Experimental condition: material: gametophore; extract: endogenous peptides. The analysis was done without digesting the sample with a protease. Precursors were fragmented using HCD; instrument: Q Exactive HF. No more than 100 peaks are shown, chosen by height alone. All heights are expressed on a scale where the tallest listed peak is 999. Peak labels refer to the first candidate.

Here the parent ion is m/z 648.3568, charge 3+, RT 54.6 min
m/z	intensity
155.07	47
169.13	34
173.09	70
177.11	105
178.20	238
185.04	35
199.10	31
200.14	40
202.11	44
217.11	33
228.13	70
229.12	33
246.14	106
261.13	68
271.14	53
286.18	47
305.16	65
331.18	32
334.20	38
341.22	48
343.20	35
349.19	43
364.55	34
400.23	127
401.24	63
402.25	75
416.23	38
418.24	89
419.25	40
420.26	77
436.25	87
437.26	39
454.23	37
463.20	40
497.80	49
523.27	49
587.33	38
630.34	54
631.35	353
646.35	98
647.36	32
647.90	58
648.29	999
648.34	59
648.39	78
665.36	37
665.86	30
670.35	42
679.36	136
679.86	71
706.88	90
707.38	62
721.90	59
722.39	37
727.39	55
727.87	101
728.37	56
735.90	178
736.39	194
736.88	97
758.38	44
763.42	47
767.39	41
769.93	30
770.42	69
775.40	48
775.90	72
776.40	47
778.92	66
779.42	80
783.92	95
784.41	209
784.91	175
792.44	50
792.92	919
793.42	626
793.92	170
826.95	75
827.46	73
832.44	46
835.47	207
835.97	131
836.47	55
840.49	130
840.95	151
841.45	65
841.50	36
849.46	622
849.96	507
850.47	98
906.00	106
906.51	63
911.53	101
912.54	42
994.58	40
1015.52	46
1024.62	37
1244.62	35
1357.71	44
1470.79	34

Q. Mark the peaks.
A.
b14++	792.92
b14++ isotope	793.42
b15++	849.46
b15++ isotope	849.96
b14-NH3++	784.41
b13++	735.90
b14-NH3++ isotope	784.91
b14++ 2nd isotope	793.92
b15-NH3++	840.95
b12++	679.36
y2	246.14
b16++	906.00
b15++ 2nd isotope	850.47
b14-H2O++	783.92
b12++ isotope	679.86
y2-H2O	228.13
b2	173.09
b15-NH3++ isotope	841.45
b16++ isotope	906.51
b13-NH3++	727.39
y3-H2O	341.22
b9	1015.52
b7	758.38
b12	1357.71
b12-H2O++	670.35
TQL internal	343.20
b11	1244.62
b13	1470.79
y2-NH3	229.12

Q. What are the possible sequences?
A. TASDNLRKETQLINIIN
Probability correct: 99%

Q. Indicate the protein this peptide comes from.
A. Uncharacterized protein (LOC112291799, A0A2K1JIX3), residues 40 to 56.

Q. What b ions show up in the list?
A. b2, b7, b9, b11, b12, b13, b14, b15 and b16.